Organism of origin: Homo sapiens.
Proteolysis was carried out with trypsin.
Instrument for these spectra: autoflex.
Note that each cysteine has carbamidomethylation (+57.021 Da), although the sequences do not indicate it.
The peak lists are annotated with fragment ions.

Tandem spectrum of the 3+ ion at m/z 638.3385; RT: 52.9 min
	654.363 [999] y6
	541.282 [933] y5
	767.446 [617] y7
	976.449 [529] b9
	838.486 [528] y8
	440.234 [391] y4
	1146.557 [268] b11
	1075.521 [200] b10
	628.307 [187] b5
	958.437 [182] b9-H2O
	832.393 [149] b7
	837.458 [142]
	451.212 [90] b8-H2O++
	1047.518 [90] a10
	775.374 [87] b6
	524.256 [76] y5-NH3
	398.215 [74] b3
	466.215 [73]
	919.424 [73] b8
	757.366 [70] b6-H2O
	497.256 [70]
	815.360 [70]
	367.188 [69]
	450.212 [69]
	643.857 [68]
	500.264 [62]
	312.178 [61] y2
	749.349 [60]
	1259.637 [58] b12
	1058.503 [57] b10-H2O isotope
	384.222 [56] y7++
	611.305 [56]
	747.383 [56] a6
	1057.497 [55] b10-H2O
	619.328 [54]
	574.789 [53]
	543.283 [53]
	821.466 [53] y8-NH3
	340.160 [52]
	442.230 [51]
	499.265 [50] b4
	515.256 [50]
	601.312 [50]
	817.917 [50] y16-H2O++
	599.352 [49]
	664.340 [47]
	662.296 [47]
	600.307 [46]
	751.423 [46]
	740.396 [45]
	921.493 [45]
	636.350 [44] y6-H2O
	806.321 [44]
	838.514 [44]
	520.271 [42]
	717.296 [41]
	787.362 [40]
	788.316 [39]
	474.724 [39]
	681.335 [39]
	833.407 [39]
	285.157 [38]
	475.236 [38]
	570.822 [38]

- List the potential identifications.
  IFHTEFGSGVAILTGAHR
Probability correct: 99%

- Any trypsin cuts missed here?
  No missed sites.

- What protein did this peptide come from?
  Vacuolar protein sorting-associated protein 16 homolog (VPS16, Q9H269), residues 135 to 152.

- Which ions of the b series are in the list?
  b3, b4, b5, b6, b7, b8, b9, b10, b11 and b12.